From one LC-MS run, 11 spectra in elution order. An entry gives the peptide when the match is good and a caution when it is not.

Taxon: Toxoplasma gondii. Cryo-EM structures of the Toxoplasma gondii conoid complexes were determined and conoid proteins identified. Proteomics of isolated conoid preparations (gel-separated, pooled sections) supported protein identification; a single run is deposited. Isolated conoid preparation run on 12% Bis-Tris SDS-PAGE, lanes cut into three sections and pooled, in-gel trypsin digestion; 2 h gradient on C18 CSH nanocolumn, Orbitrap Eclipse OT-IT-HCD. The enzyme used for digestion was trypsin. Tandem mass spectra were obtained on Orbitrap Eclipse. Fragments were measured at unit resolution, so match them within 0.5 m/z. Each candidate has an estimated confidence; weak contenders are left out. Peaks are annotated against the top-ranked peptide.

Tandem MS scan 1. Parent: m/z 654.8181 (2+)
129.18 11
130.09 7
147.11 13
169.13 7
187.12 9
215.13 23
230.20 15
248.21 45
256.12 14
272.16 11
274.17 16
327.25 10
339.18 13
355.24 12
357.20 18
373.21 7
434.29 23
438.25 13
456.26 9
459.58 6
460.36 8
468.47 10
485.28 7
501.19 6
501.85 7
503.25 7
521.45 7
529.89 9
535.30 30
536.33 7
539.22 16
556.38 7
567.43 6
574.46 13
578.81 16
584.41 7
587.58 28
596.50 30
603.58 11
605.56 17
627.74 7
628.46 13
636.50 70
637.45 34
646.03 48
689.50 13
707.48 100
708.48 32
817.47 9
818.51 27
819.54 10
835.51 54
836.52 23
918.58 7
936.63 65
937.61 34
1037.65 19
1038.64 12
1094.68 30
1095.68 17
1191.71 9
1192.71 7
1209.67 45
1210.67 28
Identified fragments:
y1	147.11
y2	248.21
y4	434.29
y5	535.30
y6	636.50
y7	707.48
y8	835.51
y9	936.63
y10	1037.65
y11	1094.68
y12	1209.67
y12²⁺	605.56
b2	215.13
b3	272.16
b4	373.21
y1-H2O	129.18
y2-H2O	230.20
y7-H2O	689.50
y8-H2O	817.47
y8-NH3	818.51
y9-H2O	918.58
y12-H2O	1191.71
y12-H2O²⁺	596.50
b4-H2O	355.24
b5-H2O	456.26
b6-H2O	584.41
a2	187.12
precursor-H2O²⁺	646.03
y5 isotope	536.33
y6 isotope	637.45
y7 isotope	708.48
y8-NH3 isotope	819.54
y8 isotope	836.52
y9 isotope	937.61
y10 isotope	1038.64
y11 isotope	1095.68
y12 isotope	1210.67
Possible peptides: {"VN[Deamidated]GTTQATTGETK": "confident"}
Molecular formula: C52H89N15O24 | Precursor error: +0.9 ppm | Organism: Toxoplasma gondii

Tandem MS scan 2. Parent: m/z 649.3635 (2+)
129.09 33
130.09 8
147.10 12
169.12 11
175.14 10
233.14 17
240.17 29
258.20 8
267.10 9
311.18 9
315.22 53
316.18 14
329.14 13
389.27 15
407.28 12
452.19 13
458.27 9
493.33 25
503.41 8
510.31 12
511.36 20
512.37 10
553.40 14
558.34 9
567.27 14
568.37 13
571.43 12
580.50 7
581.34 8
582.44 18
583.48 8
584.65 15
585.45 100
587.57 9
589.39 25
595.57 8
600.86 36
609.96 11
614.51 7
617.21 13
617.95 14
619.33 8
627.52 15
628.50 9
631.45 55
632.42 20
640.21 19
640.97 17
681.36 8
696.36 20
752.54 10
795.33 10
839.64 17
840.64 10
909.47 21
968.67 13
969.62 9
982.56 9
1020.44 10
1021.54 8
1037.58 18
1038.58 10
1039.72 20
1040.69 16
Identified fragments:
y1	147.10
y3	315.22
y5	511.36
y6	582.44
y7	681.36
y8	752.54
y9	839.64
y10	968.67
y11	1039.72
y12²⁺	584.65
b2	258.20
b3	329.14
b4	458.27
b10	982.56
y1-H2O	129.09
y5-H2O	493.33
b2-H2O	240.17
b3-H2O	311.18
precursor-H2O²⁺	640.21
y6 isotope	583.48
y9 isotope	840.64
y10 isotope	969.62
y11 isotope	1040.69
Possible peptides: {"EKAESAVAPVPAK via the M+1 peak": "confident"}
Molecular formula: C57H97N15O19 | Organism: Toxoplasma gondii

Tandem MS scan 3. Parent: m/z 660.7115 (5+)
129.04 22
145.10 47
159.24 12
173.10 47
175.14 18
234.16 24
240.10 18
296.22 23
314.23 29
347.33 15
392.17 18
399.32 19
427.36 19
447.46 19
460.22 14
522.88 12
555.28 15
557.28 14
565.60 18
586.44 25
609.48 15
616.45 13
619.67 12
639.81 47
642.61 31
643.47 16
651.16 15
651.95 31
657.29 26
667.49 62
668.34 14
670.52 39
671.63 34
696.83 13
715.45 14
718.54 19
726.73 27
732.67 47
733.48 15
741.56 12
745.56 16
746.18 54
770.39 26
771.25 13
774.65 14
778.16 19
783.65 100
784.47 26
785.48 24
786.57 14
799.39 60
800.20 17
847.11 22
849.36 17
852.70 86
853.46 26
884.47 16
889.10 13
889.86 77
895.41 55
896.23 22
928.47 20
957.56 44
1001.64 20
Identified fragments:
y1	175.14
y6²⁺	392.17
y9²⁺	557.28
y11²⁺	670.52
y14³⁺	565.60
y16³⁺	651.16
y18³⁺	732.67
y19³⁺	770.39
y20³⁺	799.39
y21³⁺	852.70
y22³⁺	895.41
y24³⁺	957.56
b2	173.10
b6	616.45
a2	145.10
y6 or y13²⁺	783.65
Possible peptides: {"TAEQSVQC[Carbamidomethyl]SLEDEKKPEPETNDTHRVDR via the M+1 peak": "confident"}
Molecular formula: C133H216N42O54S | Organism: Toxoplasma gondii

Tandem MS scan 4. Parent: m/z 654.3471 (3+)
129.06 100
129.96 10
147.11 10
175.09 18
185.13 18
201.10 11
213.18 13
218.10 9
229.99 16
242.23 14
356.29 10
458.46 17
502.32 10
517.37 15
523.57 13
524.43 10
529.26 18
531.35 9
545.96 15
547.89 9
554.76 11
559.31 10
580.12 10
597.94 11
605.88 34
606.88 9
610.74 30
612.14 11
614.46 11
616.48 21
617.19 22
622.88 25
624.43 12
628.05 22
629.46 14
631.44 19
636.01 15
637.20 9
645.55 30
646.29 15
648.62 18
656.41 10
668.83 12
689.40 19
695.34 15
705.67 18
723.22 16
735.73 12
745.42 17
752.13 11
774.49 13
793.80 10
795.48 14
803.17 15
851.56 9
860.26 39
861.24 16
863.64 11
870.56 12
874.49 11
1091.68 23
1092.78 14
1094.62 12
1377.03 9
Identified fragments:
y1	147.11
y2	218.10
y5	517.37
y6	646.29
y7	774.49
y10	1091.68
y12²⁺	631.44
y14²⁺	745.42
y15²⁺	803.17
y16²⁺	860.26
y17³⁺	616.48
b2	242.23
b3	356.29
y1-H2O	129.06
y2-NH3	201.10
y10 isotope	1092.78
Possible peptides: {"LKNDIDAVTTDKEAVEAK via the M+1 peak": "confident"}
Molecular formula: C83H142N22O32 | Organism: Toxoplasma gondii

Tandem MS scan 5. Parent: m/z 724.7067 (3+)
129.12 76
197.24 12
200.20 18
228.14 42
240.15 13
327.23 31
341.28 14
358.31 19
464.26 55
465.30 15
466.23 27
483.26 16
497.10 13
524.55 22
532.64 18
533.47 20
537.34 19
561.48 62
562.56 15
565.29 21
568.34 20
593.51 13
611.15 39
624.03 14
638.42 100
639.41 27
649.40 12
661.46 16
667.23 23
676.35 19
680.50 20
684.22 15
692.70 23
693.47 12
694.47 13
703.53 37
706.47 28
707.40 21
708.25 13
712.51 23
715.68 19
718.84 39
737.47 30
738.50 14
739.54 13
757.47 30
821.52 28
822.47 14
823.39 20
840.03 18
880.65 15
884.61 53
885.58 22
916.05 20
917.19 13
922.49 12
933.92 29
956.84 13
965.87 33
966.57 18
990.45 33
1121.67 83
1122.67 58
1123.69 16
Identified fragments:
y5	611.15
y7	821.52
y8	922.49
y12²⁺	680.50
y16²⁺	916.05
y17²⁺	965.87
b3	341.28
b4²⁺	228.14
b10²⁺	568.34
y1-H2O	129.12
b5-H2O	565.29
b6-NH3	694.47
y7 isotope	822.47
Possible peptides: {"KIVLEQTHDANTPITDTM[Oxidation]K via the M+1 peak": "confident"}
Molecular formula: C92H155N25O33S | Organism: Toxoplasma gondii

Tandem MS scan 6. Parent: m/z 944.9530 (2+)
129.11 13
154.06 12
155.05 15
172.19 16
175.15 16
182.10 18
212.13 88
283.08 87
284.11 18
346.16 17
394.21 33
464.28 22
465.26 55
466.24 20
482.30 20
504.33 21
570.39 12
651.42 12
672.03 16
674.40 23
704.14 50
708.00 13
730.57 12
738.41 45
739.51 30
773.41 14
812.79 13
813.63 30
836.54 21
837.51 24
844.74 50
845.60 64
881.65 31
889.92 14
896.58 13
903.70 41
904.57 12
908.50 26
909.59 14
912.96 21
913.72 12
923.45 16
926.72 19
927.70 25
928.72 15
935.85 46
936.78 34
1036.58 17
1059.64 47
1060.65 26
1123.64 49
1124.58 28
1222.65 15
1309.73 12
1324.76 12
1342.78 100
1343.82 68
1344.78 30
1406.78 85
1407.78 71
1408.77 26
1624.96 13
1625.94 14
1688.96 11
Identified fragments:
y1	175.15
y3	346.16
y5	504.33
y6	651.42
y7	738.41
y8	837.51
y9	908.50
y10	1036.58
y11	1123.64
y12	1222.65
y13	1309.73
y14	1406.78
y14²⁺	704.14
y17	1688.96
b5	482.30
y15-H2O²⁺	730.57
b2-H2O	182.10
b4-NH3	394.21
b5-H2O	464.28
b5-NH3	465.26
a2	172.19
precursor-H2O²⁺	935.85
b5-NH3 isotope	466.24
y9 isotope	909.59
y11 isotope	1124.58
y14 isotope	1407.78
Possible peptides: {"QAPNAPSVSQAVSM[Oxidation]ASGNR via the M+1 peak": "confident"}
Molecular formula: C75H126N26O29S | Organism: Toxoplasma gondii

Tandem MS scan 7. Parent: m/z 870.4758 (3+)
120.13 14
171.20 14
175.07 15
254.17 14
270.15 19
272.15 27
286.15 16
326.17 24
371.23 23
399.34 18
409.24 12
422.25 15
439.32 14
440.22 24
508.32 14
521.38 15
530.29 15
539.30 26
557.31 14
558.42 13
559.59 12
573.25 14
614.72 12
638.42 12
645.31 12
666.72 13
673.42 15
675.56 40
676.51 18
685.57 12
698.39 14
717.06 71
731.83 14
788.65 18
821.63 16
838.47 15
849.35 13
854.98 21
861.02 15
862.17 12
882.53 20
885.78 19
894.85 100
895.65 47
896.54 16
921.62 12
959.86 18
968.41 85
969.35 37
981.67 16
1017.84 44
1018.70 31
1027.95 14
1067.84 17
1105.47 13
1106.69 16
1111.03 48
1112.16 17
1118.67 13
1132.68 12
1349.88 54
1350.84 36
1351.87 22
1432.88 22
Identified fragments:
y13	1349.88
y13²⁺	675.56
y14²⁺	731.83
y15²⁺	788.65
y17²⁺	894.85
y18²⁺	968.41
y19²⁺	1017.84
y21²⁺	1111.03
b8	821.63
y5-NH3	530.29
y10-H2O	1106.69
b3-H2O	272.15
b4-H2O	371.23
b6-H2O	557.31
imm(F)	120.13
y13 isotope	1350.84
Possible peptides: {"TSTVSVVFPDLLPAGVRPQPTANNK via the M+1 peak": "possible", "TSTVSVVFPDLLPAGVRPQPTANN[Deamidated]K": "unlikely", "TSTVSVVFPDLLPAGVRPQPTAN[Deamidated]NK": "unlikely"}
Deamidation and a 13C precursor both add about 1 Da.
Organism: Toxoplasma gondii

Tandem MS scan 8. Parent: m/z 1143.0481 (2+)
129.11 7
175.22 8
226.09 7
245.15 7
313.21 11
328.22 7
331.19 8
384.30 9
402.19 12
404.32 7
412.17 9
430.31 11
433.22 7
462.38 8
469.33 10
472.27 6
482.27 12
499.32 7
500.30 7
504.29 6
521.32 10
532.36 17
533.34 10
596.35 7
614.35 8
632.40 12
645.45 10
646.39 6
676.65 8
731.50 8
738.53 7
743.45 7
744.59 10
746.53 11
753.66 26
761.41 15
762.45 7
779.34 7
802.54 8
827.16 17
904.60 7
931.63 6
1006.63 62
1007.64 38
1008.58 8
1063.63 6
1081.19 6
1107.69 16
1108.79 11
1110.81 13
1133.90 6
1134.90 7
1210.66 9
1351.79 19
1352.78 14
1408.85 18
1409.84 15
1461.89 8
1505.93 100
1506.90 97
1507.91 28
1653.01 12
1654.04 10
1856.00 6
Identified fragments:
y1	175.22
y3	404.32
y4	532.36
y5	645.45
y6	746.53
y8	1006.63
y9	1107.69
y11	1351.79
y11²⁺	676.65
y12	1408.85
y13	1505.93
y13²⁺	753.66
y14	1653.01
y14²⁺	827.16
b4	331.19
b5	430.31
b7	632.40
b8	779.34
y13-H2O²⁺	744.59
b4-H2O	313.21
b5-H2O	412.17
b6-H2O	499.32
b6-NH3	500.30
b7-H2O	614.35
b8-H2O	761.41
a5	402.19
y8 isotope	1007.64
y9 isotope	1108.79
y11 isotope	1352.78
y12 isotope	1409.84
y13 isotope	1506.90
y14 isotope	1654.04
Possible peptides: {"DGTGVSDFPGPFTPYTLQTQR via the M+1 peak": "confident"}
Molecular formula: C102H150N26O34 | Organism: Toxoplasma gondii

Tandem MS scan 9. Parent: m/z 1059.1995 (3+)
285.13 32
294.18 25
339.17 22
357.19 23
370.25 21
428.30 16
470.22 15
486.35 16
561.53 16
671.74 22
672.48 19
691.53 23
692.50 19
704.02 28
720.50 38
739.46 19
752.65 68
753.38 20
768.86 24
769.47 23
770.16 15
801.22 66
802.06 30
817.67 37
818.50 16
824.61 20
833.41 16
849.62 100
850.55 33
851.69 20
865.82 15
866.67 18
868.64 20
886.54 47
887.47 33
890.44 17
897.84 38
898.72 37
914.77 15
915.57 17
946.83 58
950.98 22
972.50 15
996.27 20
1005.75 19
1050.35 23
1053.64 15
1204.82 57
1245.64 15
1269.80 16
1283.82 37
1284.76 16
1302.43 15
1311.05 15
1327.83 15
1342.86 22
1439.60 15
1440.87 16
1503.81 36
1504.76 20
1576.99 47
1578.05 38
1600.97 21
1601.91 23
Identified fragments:
y2	294.18
y13²⁺	704.02
y14	1503.81
y14²⁺	752.65
y15	1600.97
y15²⁺	801.22
y17²⁺	897.84
y18²⁺	946.83
b3	285.13
b7	691.53
b11	1053.64
b13	1283.82
b15²⁺	739.46
b9 or y16²⁺	849.62
b13 isotope	1284.76
y14 isotope	1504.76
y15 isotope	1601.91
Possible peptides: {"LGNLPPVSAGFTEPPPPPPPSEDAFLGQAM[Oxidation]K via the M+1 peak": "probable"}
Molecular formula: C145H220N34O44S | Organism: Toxoplasma gondii

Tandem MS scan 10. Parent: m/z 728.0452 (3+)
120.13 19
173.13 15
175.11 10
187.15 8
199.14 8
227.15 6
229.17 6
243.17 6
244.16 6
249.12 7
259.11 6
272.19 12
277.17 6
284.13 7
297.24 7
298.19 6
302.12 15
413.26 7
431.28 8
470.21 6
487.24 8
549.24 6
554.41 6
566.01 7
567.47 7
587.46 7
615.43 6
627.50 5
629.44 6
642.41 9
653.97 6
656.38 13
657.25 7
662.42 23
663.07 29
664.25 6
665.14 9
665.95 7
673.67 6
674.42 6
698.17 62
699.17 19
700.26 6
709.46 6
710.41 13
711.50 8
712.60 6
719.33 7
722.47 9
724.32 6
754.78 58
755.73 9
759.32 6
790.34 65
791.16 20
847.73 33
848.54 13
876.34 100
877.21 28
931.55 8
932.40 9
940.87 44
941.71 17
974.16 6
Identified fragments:
y1	175.11
y12²⁺	662.42
y13²⁺	698.17
y14²⁺	754.78
y15²⁺	790.34
y16²⁺	847.73
y17²⁺	876.34
y18²⁺	940.87
b2	173.13
b3	302.12
b4	431.28
b7	674.42
y18-H2O²⁺	931.55
b3-H2O	284.13
b5-H2O	470.21
Possible peptides: {"DGEEGDALAPEVVALEAALRR via the M+1 peak": "confident"}
Molecular formula: C92H153N27O34 | Organism: Toxoplasma gondii

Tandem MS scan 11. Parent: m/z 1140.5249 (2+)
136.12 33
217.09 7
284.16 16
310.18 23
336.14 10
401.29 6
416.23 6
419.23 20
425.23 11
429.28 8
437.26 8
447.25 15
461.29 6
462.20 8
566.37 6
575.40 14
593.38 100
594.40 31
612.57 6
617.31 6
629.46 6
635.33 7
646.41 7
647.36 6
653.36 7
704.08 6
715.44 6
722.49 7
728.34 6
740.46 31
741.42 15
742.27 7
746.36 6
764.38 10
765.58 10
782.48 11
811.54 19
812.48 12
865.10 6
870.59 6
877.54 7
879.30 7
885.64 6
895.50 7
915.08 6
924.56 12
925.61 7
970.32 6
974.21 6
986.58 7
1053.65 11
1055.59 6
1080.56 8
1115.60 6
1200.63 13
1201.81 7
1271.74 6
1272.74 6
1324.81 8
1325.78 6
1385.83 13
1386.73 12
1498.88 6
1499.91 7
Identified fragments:
y2	310.18
y3	425.23
y5	593.38
y6	740.46
y7	811.54
y8	924.56
y9	1053.65
y10	1200.63
y11	1271.74
y12	1385.83
y13	1498.88
y15²⁺	865.10
b3	336.14
b4	437.26
b6	653.36
b7	782.48
b8	895.50
b10	1080.56
y5-H2O	575.40
y6-H2O	722.49
b4-H2O	419.23
b6-H2O	635.33
b7-H2O	764.38
b8-H2O	877.54
imm(Y)	136.12
y5 isotope	594.40
y6 isotope	741.42
y7 isotope	812.48
y8 isotope	925.61
y10 isotope	1201.81
y12 isotope	1386.73
y13 isotope	1499.91
Possible peptides: {"N[Deamidated]GYTDTEINAFEIAFPADYK": "confident"}
Molecular formula: C104H146N22O36 | Precursor error: +3.6 ppm | Organism: Toxoplasma gondii